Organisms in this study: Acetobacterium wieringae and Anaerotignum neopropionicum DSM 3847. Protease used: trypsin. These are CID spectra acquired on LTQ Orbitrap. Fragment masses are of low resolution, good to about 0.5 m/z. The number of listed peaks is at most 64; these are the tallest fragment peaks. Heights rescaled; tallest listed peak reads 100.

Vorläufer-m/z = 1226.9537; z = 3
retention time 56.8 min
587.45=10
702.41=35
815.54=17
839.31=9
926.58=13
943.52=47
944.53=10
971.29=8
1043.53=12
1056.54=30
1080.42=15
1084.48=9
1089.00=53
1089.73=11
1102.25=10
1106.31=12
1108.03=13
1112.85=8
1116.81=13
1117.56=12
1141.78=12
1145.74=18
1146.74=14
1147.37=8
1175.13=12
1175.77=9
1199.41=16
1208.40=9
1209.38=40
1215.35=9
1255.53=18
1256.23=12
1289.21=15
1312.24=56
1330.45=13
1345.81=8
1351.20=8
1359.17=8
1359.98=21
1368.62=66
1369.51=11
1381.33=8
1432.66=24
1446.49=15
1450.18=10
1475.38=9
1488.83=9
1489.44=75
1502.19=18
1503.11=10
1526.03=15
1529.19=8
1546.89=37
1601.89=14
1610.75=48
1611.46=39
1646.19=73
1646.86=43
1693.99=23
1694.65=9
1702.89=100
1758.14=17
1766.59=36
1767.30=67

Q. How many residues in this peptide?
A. It contains 35 residues.

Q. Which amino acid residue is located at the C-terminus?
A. K = lysine.

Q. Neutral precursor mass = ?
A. From (m/z − 1.00728) × 3 we get 3677.839 Da.

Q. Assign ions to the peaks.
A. y5 at 587.45, y6 at 702.41, y7 at 815.54, y8 at 943.52, y9 at 1056.54, y20++ at 1089.00, y22++ at 1175.13, y24++ at 1289.21, y25++ at 1345.81, y26++ at 1381.33, y28++ at 1475.38, y29++ at 1526.03, y32+++ at 1112.85, b21++ at 1043.53, b23++ at 1145.74, b25++ at 1255.53, b26++ at 1312.24, b27++ at 1368.62, b28++ at 1432.66, b29++ at 1489.44, b30++ at 1546.89, b31++ at 1610.75, b32++ at 1646.19, b33++ at 1702.89, b34++ at 1767.30, y8-NH3 at 926.58, b11-H2O at 1084.48, b22-H2O++ at 1108.03, b31-H2O++ at 1601.89, b33-H2O++ at 1693.99, y8 isotope at 944.53

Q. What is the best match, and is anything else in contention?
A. DVETALTSTALDLGDPGKDDAFGYGLIQLDQALQK (99%)

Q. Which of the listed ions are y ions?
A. y5, y6, y7, y8, y9, y20, y22, y24, y25, y26, y28, y29 and y32.

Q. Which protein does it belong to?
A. Thermophilic serine proteinase (ACWI_25900, A0A1F2PF95, Acetobacterium wieringae), residues 395 to 429 (not unique: other genes encoding it, 2).

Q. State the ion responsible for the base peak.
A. m/z 1702.89 is b33++: the first 33 residues (DVETALTSTALDLGDPGKDDAFGYGLIQLDQAL), charge 2+.